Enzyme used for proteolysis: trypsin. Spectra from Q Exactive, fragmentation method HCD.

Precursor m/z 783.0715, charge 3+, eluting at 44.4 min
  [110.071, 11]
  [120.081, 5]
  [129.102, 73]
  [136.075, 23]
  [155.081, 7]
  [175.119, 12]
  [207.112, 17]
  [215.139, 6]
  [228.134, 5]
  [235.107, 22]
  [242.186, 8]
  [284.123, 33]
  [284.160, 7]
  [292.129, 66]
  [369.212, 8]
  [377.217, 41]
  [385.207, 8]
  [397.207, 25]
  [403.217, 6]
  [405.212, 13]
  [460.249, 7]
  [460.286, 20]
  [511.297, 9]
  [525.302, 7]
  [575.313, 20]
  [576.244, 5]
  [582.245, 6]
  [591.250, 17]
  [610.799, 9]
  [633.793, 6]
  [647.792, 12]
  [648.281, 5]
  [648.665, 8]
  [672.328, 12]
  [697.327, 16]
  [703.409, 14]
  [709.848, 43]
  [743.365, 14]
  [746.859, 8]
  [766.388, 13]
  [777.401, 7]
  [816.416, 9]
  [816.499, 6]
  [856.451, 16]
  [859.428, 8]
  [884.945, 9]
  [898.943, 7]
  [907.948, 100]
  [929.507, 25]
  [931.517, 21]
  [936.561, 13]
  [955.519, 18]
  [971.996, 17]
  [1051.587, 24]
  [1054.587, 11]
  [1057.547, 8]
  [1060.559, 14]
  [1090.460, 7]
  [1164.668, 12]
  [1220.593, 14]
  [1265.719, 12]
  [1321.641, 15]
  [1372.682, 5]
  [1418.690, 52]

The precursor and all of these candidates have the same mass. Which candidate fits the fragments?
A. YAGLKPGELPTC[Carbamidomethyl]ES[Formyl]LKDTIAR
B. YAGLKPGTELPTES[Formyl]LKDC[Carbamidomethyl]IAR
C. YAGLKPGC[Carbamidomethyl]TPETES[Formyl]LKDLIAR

Answer: A (YAGLKPGELPTC[Carbamidomethyl]ES[Formyl]LKDTIAR).

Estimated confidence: 90%
Ion assignments: immonium Y (136.075) | PG internal (155.081) | y1 (175.119) | a2 (207.112) | TI internal (215.139) | b2 (235.107) | LK internal (242.186) | PGE internal (284.123) | b3 (292.129) | a4 (377.217) | PGEL internal (397.207) | b4 (405.212) | y4 (460.286) | y5 (575.313) | y10^2 (610.799) | y6 (703.409) | y12^2 (709.848) | y13^2 (766.388) | b8 (816.416) | y7 (816.499) | y15^2 (859.428) | y16-H2O^2 (898.943) | y16^2 (907.948) | b9 (929.507) | y8 (931.517) | y17^2 (971.996) | y9 (1060.559) | y10 (1220.593) | y11 (1321.641) | y12 (1418.690)